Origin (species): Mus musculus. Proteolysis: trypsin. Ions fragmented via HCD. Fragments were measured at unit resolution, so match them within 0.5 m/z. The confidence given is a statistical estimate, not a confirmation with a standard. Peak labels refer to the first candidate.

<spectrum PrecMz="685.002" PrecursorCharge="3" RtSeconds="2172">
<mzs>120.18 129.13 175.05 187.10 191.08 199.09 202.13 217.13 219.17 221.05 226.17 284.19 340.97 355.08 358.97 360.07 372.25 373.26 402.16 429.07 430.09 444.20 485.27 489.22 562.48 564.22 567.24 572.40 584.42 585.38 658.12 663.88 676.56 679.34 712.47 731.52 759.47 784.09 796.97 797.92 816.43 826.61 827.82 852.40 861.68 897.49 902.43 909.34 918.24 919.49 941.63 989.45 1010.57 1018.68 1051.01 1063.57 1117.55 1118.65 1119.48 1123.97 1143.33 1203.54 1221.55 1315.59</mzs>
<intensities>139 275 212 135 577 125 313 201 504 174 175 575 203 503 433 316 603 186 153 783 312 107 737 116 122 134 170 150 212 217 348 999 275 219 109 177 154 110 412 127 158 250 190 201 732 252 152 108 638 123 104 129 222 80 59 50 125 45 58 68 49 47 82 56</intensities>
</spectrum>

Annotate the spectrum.
y3 +PQK 372.25 | y4 +L 485.27 | y5 +S 572.40 | y8 +SQD 902.43 | y9 +S 989.45 | y10 +Q 1117.55 | y13(2+) +DTK 731.52 | y14(2+) +M 796.97 | y15(2+) +E 861.68 | y16(2+) +L 918.24 | b2 +AF 219.17 | y1-18 129.13 | y15-18(2+) 852.40 | b10-18(2+) 567.24 | a2 191.08 | a5 564.22 | imm(F) 120.18 | y3 iso1 373.26 | y10 iso1 1118.65

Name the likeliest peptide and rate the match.
AFLEMDTKQSSQDSLPQK
P(correct): 0.99
Other possibilities: none

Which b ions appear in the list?
b2.

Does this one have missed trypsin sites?
The enzyme failed to cut after K8, giving a count of 1.